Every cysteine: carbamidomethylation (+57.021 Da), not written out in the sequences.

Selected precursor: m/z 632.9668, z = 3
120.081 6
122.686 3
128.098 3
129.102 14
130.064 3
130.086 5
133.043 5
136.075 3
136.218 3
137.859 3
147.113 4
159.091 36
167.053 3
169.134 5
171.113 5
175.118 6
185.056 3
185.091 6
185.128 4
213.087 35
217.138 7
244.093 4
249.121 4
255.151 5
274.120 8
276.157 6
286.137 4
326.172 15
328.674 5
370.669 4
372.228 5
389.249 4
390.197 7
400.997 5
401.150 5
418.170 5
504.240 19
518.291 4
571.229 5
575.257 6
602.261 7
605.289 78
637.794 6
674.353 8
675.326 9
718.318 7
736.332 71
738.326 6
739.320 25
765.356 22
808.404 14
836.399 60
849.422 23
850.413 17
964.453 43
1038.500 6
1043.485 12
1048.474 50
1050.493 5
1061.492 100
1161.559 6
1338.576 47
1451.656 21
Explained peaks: Imm-F at 120.081, y1-H2O at 129.102, y1-NH3 at 130.086, Imm-C(cam) at 133.043, y1 at 147.113, int. PD-CO at 185.091, int. PD at 213.087, int. NE at 244.093, y2 at 276.157, int. PDL at 326.172, b3-NH3 at 372.228, b3 at 389.249, y3 at 390.197, y4 at 504.240, b4 at 518.291, y5 at 605.289, b11-H2O++ at 637.794, y6-H2O at 718.318, y6 at 736.332, b6 at 765.356, a7 at 808.404, b7 at 836.399, y7 at 849.422, y8 at 964.453, y9-H2O at 1043.485, b9 at 1048.474, y9 at 1061.492, b10 at 1161.559
Top hit: KIFESCAPDLMTNNEK, 0.99
PTMs: only the fixed ones
Molecular formula: C80H129N21O28S2
Monoisotopic mass: 1895.8757 Da
Precursor mass error: +1.5 ppm
Share of listed intensity explained: 68%
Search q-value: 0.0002

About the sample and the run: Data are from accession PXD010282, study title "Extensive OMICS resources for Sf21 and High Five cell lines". Organisms in this study: Spodoptera frugiperda and Trichoplusia ni. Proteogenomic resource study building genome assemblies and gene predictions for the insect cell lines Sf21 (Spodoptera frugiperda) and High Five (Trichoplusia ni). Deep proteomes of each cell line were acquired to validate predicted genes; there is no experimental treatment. Recorded for this sample: strain: High Five; material: cells; extract: tryptic peptides, high pH reversed-phase prefractionated; method: MaxQuant Andromeda peak list, HCD FTMS. Enzyme: trypsin. Multiply charged fragments may be listed at their singly charged m/z, since the data were charge-deconvoluted.